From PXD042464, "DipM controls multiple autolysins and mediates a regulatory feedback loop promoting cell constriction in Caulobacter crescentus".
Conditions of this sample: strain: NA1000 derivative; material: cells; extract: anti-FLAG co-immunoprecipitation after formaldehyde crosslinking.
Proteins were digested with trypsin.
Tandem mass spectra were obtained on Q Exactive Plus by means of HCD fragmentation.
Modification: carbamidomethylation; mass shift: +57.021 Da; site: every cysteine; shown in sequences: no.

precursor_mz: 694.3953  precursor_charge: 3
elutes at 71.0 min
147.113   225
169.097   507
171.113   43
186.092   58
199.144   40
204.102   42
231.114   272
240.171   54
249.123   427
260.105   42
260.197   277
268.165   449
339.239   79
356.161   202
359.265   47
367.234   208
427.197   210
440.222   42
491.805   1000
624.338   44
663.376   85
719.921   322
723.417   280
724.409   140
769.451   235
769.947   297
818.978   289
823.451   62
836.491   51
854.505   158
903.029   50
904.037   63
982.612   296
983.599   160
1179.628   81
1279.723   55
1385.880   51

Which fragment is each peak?
147.113 = y1; 260.197 = y2; 359.265 = y3; 982.612 = y9; 491.805 = y9^2; 663.376 = y12^2; 719.921 = y13^2; 769.451 = y14^2; 818.978 = y15^2; 854.505 = y16^2; 903.029 = y17^2; 356.161 = b3-H2O; 427.197 = b4-H2O; 249.123 = a2; 169.097 = internal PA; 171.113 = internal AV; 199.144 = internal VV; 268.165 = internal PAV; 367.234 = internal PAVV; 440.222 = internal DPRA; 769.947 = y14^2 M+1

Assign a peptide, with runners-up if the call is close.
EFPAVVLLDDPRADLAVLK, probability 0.99

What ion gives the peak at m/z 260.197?
Ion: y2. m/z: 260.197. Corresponds to the last 2 residues (LK), charge 1+.

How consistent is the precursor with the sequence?
The calculated m/z is 694.3929, so the error is +3.5 ppm.

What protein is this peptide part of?
DegP/HtrA-family serine protease (CCNA_01341, A0A0H3C696), residues 132 to 150.

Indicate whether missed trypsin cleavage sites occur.
The sequence shows 1: after R12.